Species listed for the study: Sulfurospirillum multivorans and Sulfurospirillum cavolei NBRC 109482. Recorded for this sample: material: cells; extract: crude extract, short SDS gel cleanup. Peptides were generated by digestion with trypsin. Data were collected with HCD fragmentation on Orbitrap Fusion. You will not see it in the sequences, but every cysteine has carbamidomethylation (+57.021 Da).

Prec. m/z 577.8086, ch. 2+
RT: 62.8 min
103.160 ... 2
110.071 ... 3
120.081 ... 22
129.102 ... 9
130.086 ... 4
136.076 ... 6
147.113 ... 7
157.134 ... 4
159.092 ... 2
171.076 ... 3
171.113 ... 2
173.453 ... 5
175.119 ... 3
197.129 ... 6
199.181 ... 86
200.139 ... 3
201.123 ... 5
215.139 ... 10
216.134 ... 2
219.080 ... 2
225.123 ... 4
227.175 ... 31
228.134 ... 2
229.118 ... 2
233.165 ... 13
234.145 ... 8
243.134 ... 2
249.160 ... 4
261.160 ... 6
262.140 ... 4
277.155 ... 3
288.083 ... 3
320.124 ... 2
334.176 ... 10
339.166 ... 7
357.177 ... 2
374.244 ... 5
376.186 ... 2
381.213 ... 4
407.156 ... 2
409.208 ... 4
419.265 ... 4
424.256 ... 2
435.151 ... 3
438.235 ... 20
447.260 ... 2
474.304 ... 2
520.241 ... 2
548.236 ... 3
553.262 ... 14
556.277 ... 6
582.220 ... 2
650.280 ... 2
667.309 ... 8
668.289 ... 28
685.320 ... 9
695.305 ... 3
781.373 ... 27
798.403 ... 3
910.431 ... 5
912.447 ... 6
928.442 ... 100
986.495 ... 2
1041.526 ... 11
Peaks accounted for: 147.113 = y1+ +K | 234.145 = y2+ +S | 381.213 = y3+ +F | 438.235 = y4+ +G | 553.262 = y5+ +D | 668.289 = y6+ +D | 781.373 = y7+ +L | 928.442 = y8+ +F | 1041.526 = y9+ +I | 227.175 = b2+ +II | 374.244 = b3+ +F | 129.102 = y1-H2O+ | 130.086 = y1-NH3+ | 216.134 = y2-H2O+ | 650.280 = y6-H2O+ | 910.431 = y8-H2O+ | 199.181 = a2+ | 201.123 = internal LD-CO | 229.118 = internal LD | 233.165 = internal IF-CO | 261.160 = internal IF | 288.083 = internal DDG | 320.124 = internal DGF | 376.186 = internal FLD | 407.156 = internal DGFS | 435.151 = internal DDGF | 120.081 = immonium F
Call: IIFLDDGFSK [80%]; LIFLDDGFSK [15%]
These differ only by I and L, which have the same mass.
Precursor neutral mass: 1153.603 Da
Apparently also in the isolation window: ELNIEFFDK (2+), giving 243.134 = b2+ | 262.140 = y2+ | 357.177 = b3+ | 409.208 = y3+ | 556.277 = y4+ | 685.320 = y5+ | 798.403 = y6+ | 912.447 = y7+